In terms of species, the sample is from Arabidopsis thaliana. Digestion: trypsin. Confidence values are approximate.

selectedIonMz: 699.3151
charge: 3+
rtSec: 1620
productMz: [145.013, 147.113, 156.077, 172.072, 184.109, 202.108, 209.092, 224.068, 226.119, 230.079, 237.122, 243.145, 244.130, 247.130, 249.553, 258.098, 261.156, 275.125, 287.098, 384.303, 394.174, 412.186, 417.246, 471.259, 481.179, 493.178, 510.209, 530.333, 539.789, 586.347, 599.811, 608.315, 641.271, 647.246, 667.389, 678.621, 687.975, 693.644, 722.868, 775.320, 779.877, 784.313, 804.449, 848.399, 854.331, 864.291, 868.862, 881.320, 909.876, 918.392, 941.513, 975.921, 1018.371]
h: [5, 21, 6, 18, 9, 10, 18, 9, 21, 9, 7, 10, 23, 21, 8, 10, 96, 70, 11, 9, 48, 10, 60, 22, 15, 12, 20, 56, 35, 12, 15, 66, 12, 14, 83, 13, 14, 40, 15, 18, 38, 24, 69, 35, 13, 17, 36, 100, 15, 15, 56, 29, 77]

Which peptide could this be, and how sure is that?
GNDNHNNDHHHHHLGVNK - 0.99

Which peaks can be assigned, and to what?
147.113 = y1, 172.072 = b2, 230.079 = internal ND, 243.145 = y2-H2O, 244.130 = y2-NH3, 247.130 = internal HH-CO, 261.156 = y2, 275.125 = internal HH, 287.098 = b3, 412.186 = internal HHH, 417.246 = y4, 471.259 = y8++, 481.179 = internal NDNH, 530.333 = y5, 539.789 = y9++, 599.811 = y10-NH3++, 608.315 = y10++, 667.389 = y6, 693.644 = p-NH3+++, 779.877 = y13++, 804.449 = y7, 848.399 = y14++, 864.291 = b8-NH3, 868.862 = b15++, 881.320 = b8, 909.876 = b16-NH3++, 918.392 = b16++, 941.513 = y8, 1018.371 = b9

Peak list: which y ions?
y1, y2, y4, y5, y6, y7, y8, y9, y10, y13 and y14.

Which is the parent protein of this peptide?
VQ domain-containing protein (At5g46780, A0A178UU33), residues 8 to 25; number of other genes with the same peptide: 1.

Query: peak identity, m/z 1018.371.
m/z: 1018.371 | Ion: b9 | Description: the first 9 residues (GNDNHNNDH), charge 1+

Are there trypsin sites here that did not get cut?
The peptide contains none.